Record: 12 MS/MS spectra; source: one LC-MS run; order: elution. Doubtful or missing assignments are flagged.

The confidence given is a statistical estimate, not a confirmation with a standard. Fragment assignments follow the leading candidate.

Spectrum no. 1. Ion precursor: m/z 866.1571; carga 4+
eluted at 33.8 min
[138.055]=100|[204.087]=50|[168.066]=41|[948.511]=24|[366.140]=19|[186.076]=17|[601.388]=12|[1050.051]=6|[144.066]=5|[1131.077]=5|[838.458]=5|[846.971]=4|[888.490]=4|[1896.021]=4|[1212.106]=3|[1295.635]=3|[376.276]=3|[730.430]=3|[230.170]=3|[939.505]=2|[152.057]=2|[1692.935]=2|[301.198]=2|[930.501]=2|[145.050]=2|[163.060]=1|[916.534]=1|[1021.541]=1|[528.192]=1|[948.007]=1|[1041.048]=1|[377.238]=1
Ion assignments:
- y1, 376.276
- y3, 601.388
- y3++, 301.198
- y4, 730.430
- y6, 916.534
- b1, 377.238
- ox HexNAc fragment, 138.055
- ox HexNAc fragment, 144.066
- ox HexNAc-2H2O, 168.066
- ox HexNAc-H2O, 186.076
- ox HexNAc, 204.087
- ox HexHexNAc, 366.140
- ox Hex2HexNAc, 528.192
- Y0++, 846.971
- Y1++, 948.511
- Y1+Fuc++, 1021.541
- Y2++, 1050.051
- Y3++, 1131.077
- Y4++, 1212.106
- Y0, 1692.935
- Y1, 1896.021
- intact tag, 230.170
Putative peptide: [+229.1629]-FANNTSVEPQK[+229.1629] carrying about 1769 Da of N-glycan of unsettled composition, probability 0.90

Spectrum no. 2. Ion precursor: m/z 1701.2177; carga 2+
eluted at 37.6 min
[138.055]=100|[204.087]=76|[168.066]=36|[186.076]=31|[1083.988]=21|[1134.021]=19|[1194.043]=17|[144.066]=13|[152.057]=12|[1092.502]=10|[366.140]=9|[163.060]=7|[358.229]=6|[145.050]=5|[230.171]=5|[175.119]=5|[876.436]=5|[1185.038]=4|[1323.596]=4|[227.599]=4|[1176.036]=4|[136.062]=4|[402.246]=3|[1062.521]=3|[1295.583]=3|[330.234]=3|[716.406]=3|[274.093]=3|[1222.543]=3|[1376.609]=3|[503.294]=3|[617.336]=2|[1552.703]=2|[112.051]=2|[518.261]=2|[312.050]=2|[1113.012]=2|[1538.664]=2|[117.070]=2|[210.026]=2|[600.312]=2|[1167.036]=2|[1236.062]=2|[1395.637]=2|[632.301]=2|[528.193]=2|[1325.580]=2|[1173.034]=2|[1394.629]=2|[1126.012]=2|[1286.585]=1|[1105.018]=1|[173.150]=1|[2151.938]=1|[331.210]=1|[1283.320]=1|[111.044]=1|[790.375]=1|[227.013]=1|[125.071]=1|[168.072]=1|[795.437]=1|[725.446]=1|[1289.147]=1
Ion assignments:
- y1, 175.119
- y3, 331.210
- y4, 402.246
- y5, 503.294
- y6, 617.336
- y7, 716.406
- y8, 876.436
- y9, 1062.521
- y10, 1222.543
- y11, 1323.596
- y12, 1394.629
- y14, 1552.703
- b1, 358.229
- b2, 518.261
- b3, 632.301
- b5, 790.375
- y6-NH3, 600.312
- a1, 330.234
- ox HexNAc fragment, 138.055
- ox HexNAc fragment, 144.066
- ox HexNAc-2H2O, 168.066
- ox HexNAc-H2O, 186.076
- ox HexNAc, 204.087
- ox HexHexNAc, 366.140
- ox Hex2HexNAc, 528.193
- Y0++, 1092.502
- Y1++, 1194.043
- Y2++, 1295.583
- Y5++, 1538.664
- intact tag, 230.171
- y12 isotope, 1395.637
Putative peptide: [+229.1629]-QC[+57.0215]NGTATC[+57.0215]WC[+57.0215]VNTAGVR plus an N-glycan near 1216 Da; its composition is open, taking the precursor as the M+1 isotope peak, probability 0.90

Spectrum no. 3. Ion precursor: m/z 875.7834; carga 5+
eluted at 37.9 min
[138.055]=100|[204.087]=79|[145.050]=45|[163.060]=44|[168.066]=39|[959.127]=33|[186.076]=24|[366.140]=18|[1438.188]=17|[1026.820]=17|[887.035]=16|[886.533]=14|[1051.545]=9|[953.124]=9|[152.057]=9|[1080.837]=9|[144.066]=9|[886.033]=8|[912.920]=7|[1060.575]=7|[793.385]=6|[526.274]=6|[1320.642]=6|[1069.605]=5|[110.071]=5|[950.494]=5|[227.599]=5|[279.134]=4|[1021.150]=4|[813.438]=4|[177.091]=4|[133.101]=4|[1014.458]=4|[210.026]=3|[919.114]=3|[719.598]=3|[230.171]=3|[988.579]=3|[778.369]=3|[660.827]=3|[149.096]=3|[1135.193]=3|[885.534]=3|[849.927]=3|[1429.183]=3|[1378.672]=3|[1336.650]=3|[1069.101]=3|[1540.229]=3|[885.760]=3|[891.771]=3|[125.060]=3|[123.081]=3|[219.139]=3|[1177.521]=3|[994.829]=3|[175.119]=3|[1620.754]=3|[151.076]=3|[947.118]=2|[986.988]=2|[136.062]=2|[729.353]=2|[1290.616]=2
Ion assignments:
- y1, 175.119
- b5, 813.438
- b6, 950.494
- b7, 1051.545
- b7++, 526.274
- b10, 1320.642
- b10++, 660.827
- b11++, 729.353
- b12++, 793.385
- b13++, 849.927
- ox HexNAc fragment, 138.055
- ox HexNAc fragment, 144.066
- ox HexNAc-2H2O, 168.066
- ox HexNAc-H2O, 186.076
- ox HexNAc, 204.087
- ox HexHexNAc, 366.140
- Y1++++, 719.598
- Y1+++, 959.127
- Y2+++, 1026.820
- Y3+++, 1080.837
- Y0++, 1336.650
- Y1++, 1438.188
- Y3++, 1620.754
- imm. H, 110.071
- intact tag, 230.171
Putative peptide: [+229.1629]-FTFTSHTPGDHQIC[+57.0215]LHSN[+1702.5813]STR, probability 0.90

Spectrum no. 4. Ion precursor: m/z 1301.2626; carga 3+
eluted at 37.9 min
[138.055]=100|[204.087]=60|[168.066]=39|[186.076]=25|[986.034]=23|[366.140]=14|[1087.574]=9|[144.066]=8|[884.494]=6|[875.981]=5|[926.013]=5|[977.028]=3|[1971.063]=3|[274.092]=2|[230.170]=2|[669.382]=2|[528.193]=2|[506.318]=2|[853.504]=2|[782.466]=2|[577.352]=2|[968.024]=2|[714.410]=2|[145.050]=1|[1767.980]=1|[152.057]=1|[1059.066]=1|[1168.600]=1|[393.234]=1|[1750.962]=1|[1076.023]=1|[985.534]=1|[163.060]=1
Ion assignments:
- y3, 577.352
- y4, 714.410
- b1, 393.234
- b2, 506.318
- b3, 669.382
- b4, 782.466
- b5, 853.504
- ox HexNAc fragment, 138.055
- ox HexNAc fragment, 144.066
- ox HexNAc-2H2O, 168.066
- ox HexNAc-H2O, 186.076
- ox HexNAc, 204.087
- ox HexHexNAc, 366.140
- ox Hex2HexNAc, 528.193
- Y0++, 884.494
- Y1++, 986.034
- Y1+Fuc++, 1059.066
- Y2++, 1087.574
- Y3++, 1168.600
- Y0, 1767.980
- Y1, 1971.063
- intact tag, 230.170
Putative peptide: [+229.1629]-YLYLASN[+2133.7717]HSNK[+229.1629], probability 0.90

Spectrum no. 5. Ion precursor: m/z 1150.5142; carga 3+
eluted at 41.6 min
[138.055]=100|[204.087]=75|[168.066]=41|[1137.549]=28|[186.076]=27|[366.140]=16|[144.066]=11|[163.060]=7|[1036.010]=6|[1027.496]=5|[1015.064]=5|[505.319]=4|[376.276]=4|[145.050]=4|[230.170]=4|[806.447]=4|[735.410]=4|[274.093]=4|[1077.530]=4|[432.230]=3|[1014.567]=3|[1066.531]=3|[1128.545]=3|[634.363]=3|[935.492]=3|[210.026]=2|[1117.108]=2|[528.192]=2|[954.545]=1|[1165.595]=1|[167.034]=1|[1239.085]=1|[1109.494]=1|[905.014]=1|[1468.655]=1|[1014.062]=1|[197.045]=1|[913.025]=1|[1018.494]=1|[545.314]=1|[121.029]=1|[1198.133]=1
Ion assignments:
- y1, 376.276
- y2, 505.319
- y3, 634.363
- y4, 735.410
- y5, 806.447
- y6, 935.492
- y7, 1066.531
- y8, 1165.595
- b2, 432.230
- b3, 545.314
- ox HexNAc fragment, 138.055
- ox HexNAc fragment, 144.066
- ox HexNAc-2H2O, 168.066
- ox HexNAc-H2O, 186.076
- ox HexNAc, 204.087
- ox HexHexNAc, 366.140
- ox Hex2HexNAc, 528.192
- Y0++, 1036.010
- Y1++, 1137.549
- Y2++, 1239.085
- intact tag, 230.170
Putative peptide: [+229.1629]-SDINC[+57.0215]SVMEATEEK[+229.1629], glycosylated (about 1379 Da of glycan, composition uncertain), probability 0.90

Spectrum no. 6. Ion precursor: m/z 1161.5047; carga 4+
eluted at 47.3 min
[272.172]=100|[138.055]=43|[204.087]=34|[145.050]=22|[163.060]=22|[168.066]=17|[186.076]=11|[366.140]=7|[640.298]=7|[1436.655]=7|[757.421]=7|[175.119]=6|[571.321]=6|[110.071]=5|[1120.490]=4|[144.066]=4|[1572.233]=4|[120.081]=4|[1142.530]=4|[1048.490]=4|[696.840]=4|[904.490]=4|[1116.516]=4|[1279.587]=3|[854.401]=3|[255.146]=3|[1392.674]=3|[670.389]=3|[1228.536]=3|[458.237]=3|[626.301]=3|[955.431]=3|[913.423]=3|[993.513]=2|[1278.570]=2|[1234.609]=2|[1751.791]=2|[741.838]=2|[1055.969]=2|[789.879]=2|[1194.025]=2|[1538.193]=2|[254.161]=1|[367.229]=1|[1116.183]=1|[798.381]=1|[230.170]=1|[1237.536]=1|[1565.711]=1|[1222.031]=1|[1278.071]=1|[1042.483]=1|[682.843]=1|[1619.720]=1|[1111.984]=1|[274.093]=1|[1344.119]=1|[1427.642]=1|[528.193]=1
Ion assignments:
- y1, 175.119
- y2, 272.172
- y4, 458.237
- y5, 571.321
- y6, 670.389
- y7, 757.421
- y8, 904.490
- y11, 1234.609
- y13, 1436.655
- y14, 1565.711
- y15, 1751.791
- b1, 367.229
- y2-H2O, 254.161
- y2-NH3, 255.146
- y22-H2O++, 1278.570
- ox HexNAc fragment, 138.055
- ox HexNAc fragment, 144.066
- ox HexNAc-2H2O, 168.066
- ox HexNAc-H2O, 186.076
- ox HexNAc, 204.087
- ox HexHexNAc, 366.140
- ox Hex2HexNAc, 528.193
- Y1+++, 1048.490
- Y2+++, 1116.183
- Y1++, 1572.233
- imm. H, 110.071
- imm. F, 120.081
- intact tag, 230.170
- Y2+++ isotope, 1116.516
Putative peptide: [+229.1629]-HNNDTQHIWESDSNEFSVIADPR, glycosylated (about 1703 Da of glycan, composition uncertain), probability 0.90

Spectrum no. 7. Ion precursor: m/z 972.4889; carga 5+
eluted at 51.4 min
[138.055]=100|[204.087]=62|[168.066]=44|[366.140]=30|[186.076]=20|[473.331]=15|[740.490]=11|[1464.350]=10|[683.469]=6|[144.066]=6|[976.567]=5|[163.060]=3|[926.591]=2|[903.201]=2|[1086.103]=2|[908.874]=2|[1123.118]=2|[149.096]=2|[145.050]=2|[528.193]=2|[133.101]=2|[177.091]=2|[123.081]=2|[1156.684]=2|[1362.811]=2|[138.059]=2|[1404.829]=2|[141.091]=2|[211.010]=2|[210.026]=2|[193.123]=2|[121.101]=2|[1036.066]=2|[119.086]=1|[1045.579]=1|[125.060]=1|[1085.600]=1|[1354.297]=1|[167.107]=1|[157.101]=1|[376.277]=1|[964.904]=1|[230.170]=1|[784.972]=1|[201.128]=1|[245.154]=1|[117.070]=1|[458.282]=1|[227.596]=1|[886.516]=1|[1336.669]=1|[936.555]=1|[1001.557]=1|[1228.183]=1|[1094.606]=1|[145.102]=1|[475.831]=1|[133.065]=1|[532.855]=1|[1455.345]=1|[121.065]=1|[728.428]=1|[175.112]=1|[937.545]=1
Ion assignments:
- y1, 376.277
- y2, 473.331
- y4, 683.469
- y5, 740.490
- y7, 926.591
- y9, 1156.684
- b4++, 475.831
- b5++, 532.855
- b8++, 728.428
- b9++, 784.972
- ox HexNAc fragment, 138.055
- ox HexNAc fragment, 144.066
- ox HexNAc-2H2O, 168.066
- ox HexNAc-H2O, 186.076
- ox HexNAc, 204.087
- ox HexHexNAc, 366.140
- ox Hex2HexNAc, 528.193
- Y0+++, 908.874
- Y1+++, 976.567
- Y0++, 1362.811
- Y1++, 1464.350
- intact tag, 230.170
Putative peptide: [+229.1629]-K[+229.1629]LHINYNNLTESVGPLPK[+229.1629] with an N-glycan of about 2134 Da, composition not settled, probability 0.90

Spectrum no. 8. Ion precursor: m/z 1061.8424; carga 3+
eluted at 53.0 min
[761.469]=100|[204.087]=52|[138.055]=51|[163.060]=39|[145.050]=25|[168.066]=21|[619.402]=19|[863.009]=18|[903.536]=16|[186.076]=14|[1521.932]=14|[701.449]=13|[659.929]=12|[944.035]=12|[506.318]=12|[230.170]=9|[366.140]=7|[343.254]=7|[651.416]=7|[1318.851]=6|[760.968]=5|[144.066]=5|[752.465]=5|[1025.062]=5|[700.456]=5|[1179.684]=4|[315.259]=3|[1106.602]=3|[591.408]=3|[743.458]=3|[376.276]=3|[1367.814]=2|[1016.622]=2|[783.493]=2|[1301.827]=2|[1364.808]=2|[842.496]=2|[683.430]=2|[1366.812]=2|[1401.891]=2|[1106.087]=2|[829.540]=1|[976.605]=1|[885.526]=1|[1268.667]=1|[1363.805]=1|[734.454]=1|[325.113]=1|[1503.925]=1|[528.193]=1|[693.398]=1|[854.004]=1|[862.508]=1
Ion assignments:
- y1, 376.276
- y4, 700.456
- y6, 976.605
- b1, 343.254
- b2, 506.318
- b3, 619.402
- b5, 829.540
- y4-NH3, 683.430
- a1, 315.259
- a3, 591.408
- ox HexNAc fragment, 138.055
- ox HexNAc fragment, 144.066
- ox HexNAc-2H2O, 168.066
- ox HexNAc-H2O, 186.076
- ox HexNAc, 204.087
- ox HexHexNAc, 366.140
- ox Hex2HexNAc, 528.193
- Y0++, 659.929
- Y1++, 761.469
- Y2++, 863.009
- Y3++, 944.035
- Y4++, 1025.062
- Y5++, 1106.087
- Y0, 1318.851
- Y1, 1521.932
- intact tag, 230.170
Putative peptide: [+229.1629]-IYIPLNK[+229.1629] plus an N-glycan near 1865 Da; its composition is open, probability 0.90

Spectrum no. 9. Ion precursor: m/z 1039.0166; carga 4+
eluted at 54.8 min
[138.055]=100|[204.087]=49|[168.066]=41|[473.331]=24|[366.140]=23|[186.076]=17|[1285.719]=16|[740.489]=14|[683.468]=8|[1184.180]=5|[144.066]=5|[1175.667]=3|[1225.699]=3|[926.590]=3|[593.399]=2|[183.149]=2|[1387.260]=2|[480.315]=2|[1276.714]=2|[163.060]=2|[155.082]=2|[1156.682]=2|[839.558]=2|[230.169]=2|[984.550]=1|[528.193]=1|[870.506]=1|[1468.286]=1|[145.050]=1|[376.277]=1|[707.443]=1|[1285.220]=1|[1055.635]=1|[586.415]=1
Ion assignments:
- y1, 376.277
- y2, 473.331
- y3, 586.415
- y4, 683.468
- y5, 740.489
- y6, 839.558
- y7, 926.590
- y8, 1055.635
- y9, 1156.682
- b2, 480.315
- b3, 593.399
- b4, 707.443
- b5, 870.506
- b6, 984.550
- ox HexNAc fragment, 138.055
- ox HexNAc fragment, 144.066
- ox HexNAc-2H2O, 168.066
- ox HexNAc-H2O, 186.076
- ox HexNAc, 204.087
- ox HexHexNAc, 366.140
- ox Hex2HexNAc, 528.193
- Y0++, 1184.180
- Y1++, 1285.719
- Y2++, 1387.260
- Y3++, 1468.286
- internal GP, 155.082
- intact tag, 230.169
Putative peptide: [+229.1629]-LHINYNNLTESVGPLPK[+229.1629] plus an N-glycan near 1785 Da; its composition is open, taking the precursor as the M+1 isotope peak, probability 0.90

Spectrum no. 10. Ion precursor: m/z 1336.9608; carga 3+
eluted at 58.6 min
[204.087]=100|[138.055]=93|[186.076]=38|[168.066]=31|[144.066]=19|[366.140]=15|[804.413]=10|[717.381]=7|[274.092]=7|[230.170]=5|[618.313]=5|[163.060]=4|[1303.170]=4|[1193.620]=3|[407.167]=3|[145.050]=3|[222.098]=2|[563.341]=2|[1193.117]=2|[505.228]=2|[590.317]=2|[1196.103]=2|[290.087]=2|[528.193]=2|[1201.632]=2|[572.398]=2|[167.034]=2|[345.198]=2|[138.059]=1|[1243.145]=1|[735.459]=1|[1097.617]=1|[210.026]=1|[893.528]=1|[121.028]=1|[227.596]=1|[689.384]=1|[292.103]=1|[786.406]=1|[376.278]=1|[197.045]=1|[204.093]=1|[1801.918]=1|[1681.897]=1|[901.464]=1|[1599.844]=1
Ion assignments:
- y3, 572.398
- y4, 735.459
- y6, 893.528
- b1, 345.198
- b2, 505.228
- b3, 618.313
- b4, 717.381
- b5, 804.413
- b6, 901.464
- b5-H2O, 786.406
- a3, 590.317
- a4, 689.384
- ox HexNAc fragment, 138.055
- ox HexNAc fragment, 144.066
- ox HexNAc-2H2O, 168.066
- ox HexNAc-H2O, 186.076
- ox HexNAc, 204.087
- ox HexHexNAc, 366.140
- ox Hex2HexNAc, 528.193
- Y0++, 1201.632
- Y1++, 1303.170
- intact tag, 230.170
Putative peptide: [+229.1629]-DC[+57.0215]LVSPPFSYNGTYK[+229.1629]PV carrying about 1607 Da of N-glycan of unsettled composition, probability 0.90

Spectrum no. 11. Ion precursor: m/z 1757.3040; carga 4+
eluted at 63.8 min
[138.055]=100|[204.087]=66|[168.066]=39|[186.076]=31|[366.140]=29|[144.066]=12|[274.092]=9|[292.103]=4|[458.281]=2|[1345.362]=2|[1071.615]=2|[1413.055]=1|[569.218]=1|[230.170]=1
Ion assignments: none made
Putative peptide: unidentified

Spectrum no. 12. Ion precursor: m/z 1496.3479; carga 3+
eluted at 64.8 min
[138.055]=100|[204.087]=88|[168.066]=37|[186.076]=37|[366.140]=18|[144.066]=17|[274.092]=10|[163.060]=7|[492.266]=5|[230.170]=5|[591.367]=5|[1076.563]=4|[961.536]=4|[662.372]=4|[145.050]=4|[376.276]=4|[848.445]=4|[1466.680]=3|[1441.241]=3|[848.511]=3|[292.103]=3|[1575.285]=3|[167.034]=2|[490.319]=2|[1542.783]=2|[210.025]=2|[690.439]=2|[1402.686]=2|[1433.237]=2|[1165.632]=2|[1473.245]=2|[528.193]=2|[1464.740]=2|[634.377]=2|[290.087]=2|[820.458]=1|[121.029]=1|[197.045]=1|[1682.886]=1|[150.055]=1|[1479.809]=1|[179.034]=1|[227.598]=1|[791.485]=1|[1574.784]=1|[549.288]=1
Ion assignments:
- y1, 376.276
- y2, 490.319
- y3, 591.367
- y4, 690.439
- y5, 791.485
- y6, 848.511
- y12, 1479.809
- b2, 492.266
- b3, 549.288
- b4, 662.372
- b5, 848.445
- b6, 961.536
- b7, 1076.563
- b10, 1466.680
- b10-CH4SO, 1402.686
- a4, 634.377
- a5, 820.458
- ox HexNAc fragment, 138.055
- ox HexNAc fragment, 144.066
- ox HexNAc-2H2O, 168.066
- ox HexNAc-H2O, 186.076
- ox HexNAc, 204.087
- ox HexHexNAc, 366.140
- ox Hex2HexNAc, 528.193
- Y0++, 1473.245
- Y1++, 1574.784
- intact tag, 230.170
- Y1++ isotope, 1575.285
Putative peptide: [+229.1629]-FDGLWIDM[+15.9949]NEPSSFVNGTVTNK[+229.1629] with an N-glycan of about 1541 Da, composition not settled, taking the precursor as the M+1 isotope peak, probability 0.90

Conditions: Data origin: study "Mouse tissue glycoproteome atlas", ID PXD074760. Sampled organism(s): Mus musculus. This study builds a tissue-resolved N-glycoproteome and proteome atlas of adult male and female C57BL/6N mice across 19 tissues to find sex-linked glycosylation differences. For each tissue, digests from five male and five female mice plus a pooled reference were TMT11plex-labelled, then analysed as HILIC-enriched glycopeptide and unenriched peptide fractions. Conditions of this sample: strain: C57BL/6N; material: small intestine; extract: glycopeptide enriched (ZIC-HILIC); sex: 5 male and 5 female mice plus pooled reference in one TMT set. Protease: trypsin. How were the spectra acquired? On Orbitrap Exploris 240, using HCD.